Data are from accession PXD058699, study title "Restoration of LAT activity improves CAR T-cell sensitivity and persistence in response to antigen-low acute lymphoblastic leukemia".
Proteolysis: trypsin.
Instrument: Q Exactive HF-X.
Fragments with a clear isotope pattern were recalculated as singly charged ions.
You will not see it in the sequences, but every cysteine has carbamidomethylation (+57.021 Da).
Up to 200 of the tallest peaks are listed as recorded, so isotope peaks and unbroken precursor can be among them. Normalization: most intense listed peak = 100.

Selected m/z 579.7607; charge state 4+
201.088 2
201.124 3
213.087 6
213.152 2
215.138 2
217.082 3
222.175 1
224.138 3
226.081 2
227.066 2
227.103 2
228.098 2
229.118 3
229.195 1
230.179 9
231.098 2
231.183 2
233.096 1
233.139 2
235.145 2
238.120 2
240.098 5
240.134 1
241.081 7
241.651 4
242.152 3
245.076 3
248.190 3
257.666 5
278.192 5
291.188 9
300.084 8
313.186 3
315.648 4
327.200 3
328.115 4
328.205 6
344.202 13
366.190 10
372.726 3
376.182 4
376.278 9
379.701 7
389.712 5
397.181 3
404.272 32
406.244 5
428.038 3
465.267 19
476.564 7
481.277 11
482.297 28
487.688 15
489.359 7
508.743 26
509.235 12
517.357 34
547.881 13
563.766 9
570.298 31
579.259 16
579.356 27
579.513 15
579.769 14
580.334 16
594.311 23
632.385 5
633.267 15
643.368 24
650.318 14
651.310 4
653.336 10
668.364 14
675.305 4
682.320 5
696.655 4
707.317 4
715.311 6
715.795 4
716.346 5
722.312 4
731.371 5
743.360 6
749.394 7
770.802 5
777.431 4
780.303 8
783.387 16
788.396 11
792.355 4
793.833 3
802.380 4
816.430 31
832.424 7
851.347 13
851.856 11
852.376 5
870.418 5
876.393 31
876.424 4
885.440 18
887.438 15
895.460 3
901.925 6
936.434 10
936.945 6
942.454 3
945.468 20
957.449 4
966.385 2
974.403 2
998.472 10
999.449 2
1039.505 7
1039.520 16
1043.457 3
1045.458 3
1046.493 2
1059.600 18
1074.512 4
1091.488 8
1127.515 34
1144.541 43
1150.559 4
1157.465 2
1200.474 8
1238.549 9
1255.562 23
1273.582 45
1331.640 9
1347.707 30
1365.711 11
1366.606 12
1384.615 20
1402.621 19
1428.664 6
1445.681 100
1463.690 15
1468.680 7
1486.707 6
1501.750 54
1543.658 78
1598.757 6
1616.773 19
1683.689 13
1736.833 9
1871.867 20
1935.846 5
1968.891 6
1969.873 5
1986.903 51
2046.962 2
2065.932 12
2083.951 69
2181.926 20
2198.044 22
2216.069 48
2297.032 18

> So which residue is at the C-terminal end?
Arginine, R.

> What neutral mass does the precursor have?
Taking the proton mass 1.00728 off the m/z and then multiplying by 4 gives 2315.014 Da.

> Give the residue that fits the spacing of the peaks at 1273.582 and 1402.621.
The gap amounts to 129.039; the matching residue is glutamate (E) at residue mass 129.043.

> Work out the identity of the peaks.
1273.58 → y10
1144.54 → y9
517.36 → b4
1127.52 → y9-NH3
404.27 → b3
816.43 → b7-H3PO4
508.74 → y8²⁺
643.37 → y5
1255.56 → y10-H2O
945.47 → b8-H3PO4
1384.62 → y11-H2O
1402.62 → y11
887.44 → y7
851.35 → y14-H3PO4²⁺
851.86 → y14-H3PO4²⁺ 13C
998.47 → y8-H2O
376.28 → a3
563.77 → y9-H2O²⁺
291.19 → b2
489.36 → a4
379.70 → y6²⁺
257.67 → y4²⁺
632.39 → b5
870.42 → y7-NH3
1074.51 → b9-H3PO4
793.83 → y13-H3PO4²⁺
1043.46 → b8
313.19 → y5-H2O²⁺
999.45 → y8-NH3

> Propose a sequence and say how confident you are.
R(+6)QLLDS(ph)DEEQEEDEGR(+6)NR(+6)
Certainty: firm
Runners-up: none found

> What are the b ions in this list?
b2, b3, b4, b5 and b8.

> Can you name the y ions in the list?
y4, y5, y6, y7, y8, y9, y10 and y11.

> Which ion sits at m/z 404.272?
m/z 404.272 = b3; the first 3 residues (RQL), charge 1+.